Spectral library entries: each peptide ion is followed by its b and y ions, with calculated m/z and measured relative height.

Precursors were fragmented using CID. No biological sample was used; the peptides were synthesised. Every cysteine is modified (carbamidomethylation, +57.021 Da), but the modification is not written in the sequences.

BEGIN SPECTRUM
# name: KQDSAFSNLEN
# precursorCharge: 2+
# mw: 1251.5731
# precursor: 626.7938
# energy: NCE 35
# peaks
257.16,31 = b2
262.10,125 = y2
372.19,62 = b3
375.19,125 = y3
382.68,31 = b7^2
439.70,31 = b8^2
459.22,94 = b4
489.23,141 = y4
496.25,250 = b9^2
530.26,500 = b5
560.77,750 = b10^2
576.26,531 = y5
677.33,781 = b6
723.33,344 = y6
764.36,281 = b7
794.37,94 = y7
878.40,266 = b8
881.40,312 = y8
991.48,703 = b9
996.43,78 = y9
1120.53,1000 = b10
END SPECTRUM

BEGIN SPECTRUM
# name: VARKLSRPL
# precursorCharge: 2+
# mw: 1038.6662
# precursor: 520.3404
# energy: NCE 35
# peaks
229.15,90 = y2
284.70,30 = b5^2
327.21,120 = b3
328.22,40 = b6^2
357.24,20 = y6^2
385.26,130 = y3
406.27,1000 = b7^2
435.29,110 = y7^2
454.79,60 = b8^2
455.31,230 = b4
470.81,40 = y8^2
472.29,90 = y4
568.39,30 = b5
585.37,180 = y5
655.42,40 = b6
713.47,310 = y6
811.53,30 = b7
END SPECTRUM

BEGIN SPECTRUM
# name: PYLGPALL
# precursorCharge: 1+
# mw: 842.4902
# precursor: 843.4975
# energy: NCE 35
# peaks
261.12,20 = b2
374.21,50 = b3
413.28,150 = y4
431.23,50 = b4
470.30,160 = y5
528.28,20 = b5
583.38,240 = y6
599.32,260 = b6
712.40,1000 = b7
746.44,30 = y7
END SPECTRUM

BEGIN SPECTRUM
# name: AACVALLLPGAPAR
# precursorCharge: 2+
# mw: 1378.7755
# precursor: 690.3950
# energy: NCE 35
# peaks
343.21,100 = y3
402.18,10 = b4
414.25,30 = y4
471.27,20 = y5
473.22,20 = b5
568.32,1000 = y6
586.30,100 = b6
654.88,30 = y13^2
681.40,350 = y7
699.39,110 = b7
794.49,120 = y8
812.47,900 = b8
907.57,40 = y9
909.52,20 = b9
966.54,10 = b10
978.61,20 = y10
1037.58,140 = b11
END SPECTRUM

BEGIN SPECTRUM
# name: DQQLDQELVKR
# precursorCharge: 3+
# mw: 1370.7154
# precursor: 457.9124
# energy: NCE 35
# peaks
244.09,250 = b2
258.19,10 = y4^2
322.71,21 = y5^2
372.15,94 = b3
386.74,104 = y6^2
402.28,21 = y3
444.25,344 = y7^2
485.24,42 = b4
500.79,562 = y8^2
564.82,1000 = y9^2
600.26,21 = b5
END SPECTRUM

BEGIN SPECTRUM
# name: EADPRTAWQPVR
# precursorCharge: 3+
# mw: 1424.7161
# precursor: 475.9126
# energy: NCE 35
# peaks
175.12,20 = y1
186.12,70 = y3^2
250.15,50 = y4^2
274.19,10 = y2
316.11,40 = b3
343.19,270 = y5^2
371.24,1000 = y3
429.24,10 = y7^2
464.22,150 = b8^2
499.30,220 = y4
507.29,20 = y8^2
528.25,20 = b9^2
555.81,290 = y9^2
613.33,90 = y10^2
685.38,100 = y5
741.35,10 = b7
END SPECTRUM

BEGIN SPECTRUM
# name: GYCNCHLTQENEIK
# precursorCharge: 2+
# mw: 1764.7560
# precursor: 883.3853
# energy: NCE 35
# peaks
260.20,60 = y2
381.12,50 = b3
389.24,40 = y3
495.17,50 = b4
503.28,220 = y4
503.70,30 = b8^2
556.29,30 = y9^2
567.73,10 = b9^2
632.33,240 = y5
636.31,40 = y10^2
655.20,80 = b5
689.27,90 = b11^2
693.33,140 = y11^2
753.79,430 = b12^2
760.38,230 = y6
773.34,690 = y12^2
792.26,370 = b6
810.33,150 = b13^2
854.87,100 = y13^2
861.43,1000 = y7
905.34,610 = b7
974.52,500 = y8
1006.39,330 = b8
1111.57,510 = y9
1134.45,250 = b9
1263.49,350 = b10
1271.60,200 = y10
1377.53,120 = b11
1385.65,180 = y11
1506.57,440 = b12
1545.68,20 = y12
1619.66,240 = b13
END SPECTRUM

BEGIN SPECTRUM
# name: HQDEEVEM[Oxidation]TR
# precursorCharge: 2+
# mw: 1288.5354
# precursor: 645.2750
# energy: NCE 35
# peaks
266.12,239 = b2
276.17,34 = y2
381.15,114 = b3
423.20,148 = y3
507.70,34 = b8^2
510.19,91 = b4
512.72,11 = y8^2
552.24,227 = y4
558.22,57 = b9^2
576.75,227 = y9^2
639.24,80 = b5
651.31,148 = y5
738.31,102 = b6
780.36,182 = y6
867.35,102 = b7
909.40,261 = y7
1014.38,57 = b8
1024.43,1000 = y8
1115.43,23 = b9
1152.48,330 = y9
END SPECTRUM

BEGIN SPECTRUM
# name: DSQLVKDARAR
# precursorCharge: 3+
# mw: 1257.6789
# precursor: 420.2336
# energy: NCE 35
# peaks
175.12,20 = y1
237.15,1000 = y4^2
246.16,30 = y2
294.66,20 = y5^2
331.12,10 = b3
358.71,40 = y6^2
402.26,40 = y3
408.25,90 = y7^2
444.21,10 = b4
464.79,160 = y8^2
507.27,10 = b9^2
528.82,100 = y9^2
543.28,10 = b5
671.37,20 = b6
786.40,200 = b7
END SPECTRUM

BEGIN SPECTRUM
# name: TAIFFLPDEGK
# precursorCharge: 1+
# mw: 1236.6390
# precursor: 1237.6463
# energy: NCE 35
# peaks
448.20,40 = y4
545.26,1000 = y5
580.31,100 = b5
658.34,220 = y6
693.40,110 = b6
790.45,20 = b7
805.41,170 = y7
905.48,40 = b8
952.48,250 = y8
1034.52,70 = b9
1065.56,180 = y9
1091.54,20 = b10
1136.60,20 = y10
END SPECTRUM